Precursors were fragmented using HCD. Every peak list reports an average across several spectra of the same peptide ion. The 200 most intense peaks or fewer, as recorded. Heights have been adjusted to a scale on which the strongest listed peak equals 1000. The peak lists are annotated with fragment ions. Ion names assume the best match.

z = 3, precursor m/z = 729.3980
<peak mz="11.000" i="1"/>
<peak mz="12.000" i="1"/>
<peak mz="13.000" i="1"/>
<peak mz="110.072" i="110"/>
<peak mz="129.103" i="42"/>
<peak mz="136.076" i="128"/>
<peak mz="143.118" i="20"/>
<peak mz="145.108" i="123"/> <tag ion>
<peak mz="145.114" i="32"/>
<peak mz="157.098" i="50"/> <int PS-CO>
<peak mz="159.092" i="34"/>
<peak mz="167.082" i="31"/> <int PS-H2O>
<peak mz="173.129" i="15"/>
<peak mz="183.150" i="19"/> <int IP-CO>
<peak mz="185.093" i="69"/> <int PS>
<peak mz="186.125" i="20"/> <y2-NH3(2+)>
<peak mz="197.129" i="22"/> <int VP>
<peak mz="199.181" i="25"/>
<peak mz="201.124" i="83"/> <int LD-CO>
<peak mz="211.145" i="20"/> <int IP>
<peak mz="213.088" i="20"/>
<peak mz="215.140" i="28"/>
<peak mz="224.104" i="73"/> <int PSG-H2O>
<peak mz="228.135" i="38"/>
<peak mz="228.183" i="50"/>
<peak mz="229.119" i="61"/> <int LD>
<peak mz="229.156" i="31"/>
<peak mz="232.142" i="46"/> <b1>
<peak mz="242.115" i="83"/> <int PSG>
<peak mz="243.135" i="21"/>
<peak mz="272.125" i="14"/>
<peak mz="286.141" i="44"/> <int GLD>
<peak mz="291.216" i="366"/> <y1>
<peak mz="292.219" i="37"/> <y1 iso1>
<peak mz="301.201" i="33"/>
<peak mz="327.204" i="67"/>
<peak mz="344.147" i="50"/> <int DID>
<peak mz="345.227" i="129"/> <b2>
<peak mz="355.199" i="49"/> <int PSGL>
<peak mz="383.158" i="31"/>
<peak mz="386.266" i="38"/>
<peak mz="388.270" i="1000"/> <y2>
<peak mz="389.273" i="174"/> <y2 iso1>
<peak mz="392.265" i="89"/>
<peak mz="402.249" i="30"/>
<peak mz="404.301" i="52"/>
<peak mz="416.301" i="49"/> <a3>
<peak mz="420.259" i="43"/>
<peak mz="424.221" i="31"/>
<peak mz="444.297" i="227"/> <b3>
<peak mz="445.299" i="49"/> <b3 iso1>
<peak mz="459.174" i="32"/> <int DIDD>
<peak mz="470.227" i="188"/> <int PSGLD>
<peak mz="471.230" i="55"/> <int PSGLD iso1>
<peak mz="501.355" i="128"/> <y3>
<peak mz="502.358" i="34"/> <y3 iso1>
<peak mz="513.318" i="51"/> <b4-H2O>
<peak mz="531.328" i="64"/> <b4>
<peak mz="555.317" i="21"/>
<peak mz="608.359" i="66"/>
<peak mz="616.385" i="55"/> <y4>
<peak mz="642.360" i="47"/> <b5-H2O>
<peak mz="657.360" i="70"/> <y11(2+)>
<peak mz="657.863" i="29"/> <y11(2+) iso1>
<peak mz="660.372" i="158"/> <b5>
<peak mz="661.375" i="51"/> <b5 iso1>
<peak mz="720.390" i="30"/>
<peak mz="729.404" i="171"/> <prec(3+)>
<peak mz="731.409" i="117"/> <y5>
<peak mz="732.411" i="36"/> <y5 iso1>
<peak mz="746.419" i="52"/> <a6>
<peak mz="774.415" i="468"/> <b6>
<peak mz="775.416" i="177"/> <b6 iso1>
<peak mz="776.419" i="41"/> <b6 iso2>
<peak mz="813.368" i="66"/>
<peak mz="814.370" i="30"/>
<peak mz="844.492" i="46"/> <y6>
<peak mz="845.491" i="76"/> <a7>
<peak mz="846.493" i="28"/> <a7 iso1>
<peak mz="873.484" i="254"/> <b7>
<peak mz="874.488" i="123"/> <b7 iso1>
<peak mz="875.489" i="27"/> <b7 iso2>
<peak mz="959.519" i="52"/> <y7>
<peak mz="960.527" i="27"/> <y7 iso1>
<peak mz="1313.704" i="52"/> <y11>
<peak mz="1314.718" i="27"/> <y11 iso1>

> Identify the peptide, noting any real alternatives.
[+144.1021]-SLVSENVPSGLDIDDIPK[+144.1021] (confident, 99%)